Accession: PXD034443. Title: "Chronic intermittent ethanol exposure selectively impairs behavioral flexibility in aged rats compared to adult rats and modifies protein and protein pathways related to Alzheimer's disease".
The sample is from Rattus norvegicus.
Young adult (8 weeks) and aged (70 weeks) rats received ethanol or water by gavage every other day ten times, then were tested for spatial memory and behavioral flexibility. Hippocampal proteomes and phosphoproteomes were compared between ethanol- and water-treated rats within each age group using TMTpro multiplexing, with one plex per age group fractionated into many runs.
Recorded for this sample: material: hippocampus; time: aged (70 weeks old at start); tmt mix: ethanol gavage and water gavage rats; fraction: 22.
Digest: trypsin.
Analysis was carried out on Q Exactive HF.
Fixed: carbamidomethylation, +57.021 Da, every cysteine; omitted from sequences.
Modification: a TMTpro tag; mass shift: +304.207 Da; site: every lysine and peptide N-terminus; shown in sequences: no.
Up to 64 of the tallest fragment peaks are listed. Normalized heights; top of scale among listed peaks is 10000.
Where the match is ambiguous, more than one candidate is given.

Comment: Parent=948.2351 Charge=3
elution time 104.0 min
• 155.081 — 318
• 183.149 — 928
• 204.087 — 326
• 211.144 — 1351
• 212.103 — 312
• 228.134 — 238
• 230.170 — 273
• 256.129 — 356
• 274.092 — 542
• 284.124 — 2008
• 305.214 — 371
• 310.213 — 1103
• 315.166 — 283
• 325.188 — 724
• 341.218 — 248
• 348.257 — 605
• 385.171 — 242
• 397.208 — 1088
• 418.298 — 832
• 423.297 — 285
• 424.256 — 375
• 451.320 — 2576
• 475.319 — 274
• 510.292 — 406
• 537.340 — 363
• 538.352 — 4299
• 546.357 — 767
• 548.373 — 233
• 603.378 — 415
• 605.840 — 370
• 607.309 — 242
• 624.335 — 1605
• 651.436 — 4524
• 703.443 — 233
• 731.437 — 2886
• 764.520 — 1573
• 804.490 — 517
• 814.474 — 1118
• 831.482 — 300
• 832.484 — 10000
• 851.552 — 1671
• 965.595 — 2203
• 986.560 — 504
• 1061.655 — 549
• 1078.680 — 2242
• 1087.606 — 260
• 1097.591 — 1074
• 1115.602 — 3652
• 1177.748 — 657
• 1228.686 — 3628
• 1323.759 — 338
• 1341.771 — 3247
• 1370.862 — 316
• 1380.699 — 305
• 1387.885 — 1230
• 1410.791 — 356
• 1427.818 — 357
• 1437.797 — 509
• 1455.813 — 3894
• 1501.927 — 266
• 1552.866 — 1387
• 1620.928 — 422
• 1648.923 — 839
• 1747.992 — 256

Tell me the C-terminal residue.
The residue is lysine (K).

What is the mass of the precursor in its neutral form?
It is 2841.683 Da, since (m/z − 1.00728) × 3 gives that value.

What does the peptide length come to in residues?
It has 22 residues.

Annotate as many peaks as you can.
[(451.320, "y1 +K"), (538.352, "y2 +S"), (651.436, "y3 +L"), (764.520, "y4 +I"), (851.552, "y5 +S"), (965.595, "y6 +N"), (1078.680, "y7 +L"), (1177.748, "y8 +V"), (1387.885, "y10 +PL"), (1501.927, "y11 +N"), (418.298, "b1 +L"), (475.319, "b2 +G"), (546.357, "b3 +A"), (603.378, "b4 +G"), (731.437, "b5 +Q"), (832.484, "b6 +T"), (986.560, "b8 +PG"), (1115.602, "b9 +E"), (1228.686, "b10 +L"), (1341.771, "b11 +L"), (1455.813, "b12 +N"), (1552.866, "b13 +P"), (1061.655, "y7-NH3"), (1370.862, "y10-NH3"), (814.474, "b6-H2O"), (1097.591, "b9-H2O"), (1323.759, "b11-H2O"), (1437.797, "b12-H2O"), (1648.923, "b14-NH3"), (1747.992, "b15-NH3"), (703.443, "a5"), (804.490, "a6"), (1087.606, "a9"), (1427.818, "a12"), (155.081, "PG internal"), (183.149, "PL-CO internal"), (211.144, "PL internal"), (212.103, "NP internal"), (228.134, "LN internal"), (256.129, "TPG internal"), (284.124, "PGE internal"), (310.213, "PLV internal"), (315.166, "LNS internal"), (325.188, "LNP internal"), (341.218, "LLN internal"), (385.171, "TPGE internal"), (397.208, "PGEL internal"), (423.297, "PLVL internal"), (424.256, "NPLV internal"), (510.292, "PGELL internal"), (537.340, "PLVLN internal"), (624.335, "PGELLN internal"), (305.214, "intact tag")]

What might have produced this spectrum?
{"LGAGQTPGELLNPLVLNSILSK": "99%"}

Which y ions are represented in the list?
y1, y2, y3, y4, y5, y6, y7, y8, y10 and y11.

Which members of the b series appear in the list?
b1, b2, b3, b4, b5, b6, b8, b9, b10, b11, b12 and b13.